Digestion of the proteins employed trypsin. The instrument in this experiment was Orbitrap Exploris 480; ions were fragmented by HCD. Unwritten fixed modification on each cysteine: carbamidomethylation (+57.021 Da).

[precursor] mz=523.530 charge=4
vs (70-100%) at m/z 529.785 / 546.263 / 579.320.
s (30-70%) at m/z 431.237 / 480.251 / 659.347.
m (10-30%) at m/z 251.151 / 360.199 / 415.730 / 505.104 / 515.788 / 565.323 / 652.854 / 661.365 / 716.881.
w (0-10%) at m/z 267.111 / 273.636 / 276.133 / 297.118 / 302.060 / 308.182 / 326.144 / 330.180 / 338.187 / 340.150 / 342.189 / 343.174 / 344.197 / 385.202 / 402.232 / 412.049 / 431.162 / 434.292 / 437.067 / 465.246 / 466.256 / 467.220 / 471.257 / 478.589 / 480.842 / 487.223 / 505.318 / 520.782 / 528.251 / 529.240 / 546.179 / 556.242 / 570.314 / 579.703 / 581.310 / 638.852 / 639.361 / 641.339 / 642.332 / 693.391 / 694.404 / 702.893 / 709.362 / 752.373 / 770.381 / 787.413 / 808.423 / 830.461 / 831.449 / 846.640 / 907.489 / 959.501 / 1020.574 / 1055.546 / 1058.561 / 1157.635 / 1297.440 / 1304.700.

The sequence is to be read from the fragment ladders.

Precursor (4+) at m/z 523.530: neutral mass 2090.091 Da.

The y ions, taken from the C-terminus, build up from water plus a proton (19.018):
y ion 360.199: +341.181 = a gap, left open
y ion 431.237: +71.038 = A
y ion 546.263: +115.026 = D
y ion 659.347: +113.084 = L/I
y ion 787.413: +128.066 = Q
What is left from the last y ion to MH+: 1303.69 = a gap, left open

b-ion series, N-terminus onward, starting at 1.007 (a proton):
b2 251.151: +250.144 = a mass that would fit H + L/I
b3 338.187: +87.036 = S
b4 467.220: +129.033 = E
b6 693.391: +226.171 = a gap consistent with L/I + L/I
b7 830.461: +137.070 = H
b8 959.501: +129.040 = E
b9 1058.561: +99.060 = V
b10 1157.635: +99.074 = V
b11 1304.700: +147.065 = F

From these steps alone: <gap 250.144>SE<gap 226.171>HEVVFQLDA<gap 341.181>. Leu and Ile weigh the same, so both are written L.

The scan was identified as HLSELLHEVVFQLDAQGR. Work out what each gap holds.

250.144 = HL (calculated 250.143)
226.171 = LL (calculated 226.168)
341.181 = QGR (calculated 341.181)
The peptide's calculated mass is 2090.091 Da.

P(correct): 99%
Assigned peaks:
251.15 b2
267.11 internal-HE
273.64 y5++
276.13 internal-FQ
330.18 y6++
338.19 b3
342.19 y3-H2O
343.17 y3-NH3
360.20 y3
385.20 y7-H2O++
415.73 b7++
431.24 y4
465.25 internal-HEVV
467.22 b4
480.25 b8++
520.78 b9-H2O++
528.25 y5-H2O
529.24 y5-NH3
529.79 b9++
546.26 y5
570.31 b10-H2O++
579.32 b10++
641.34 y6-H2O
652.85 b11++
659.35 y6
693.39 b6
716.88 b12++
770.38 y7-NH3
787.41 y7
830.46 b7
959.50 b8
1058.56 b9
1157.64 b10
1304.70 b11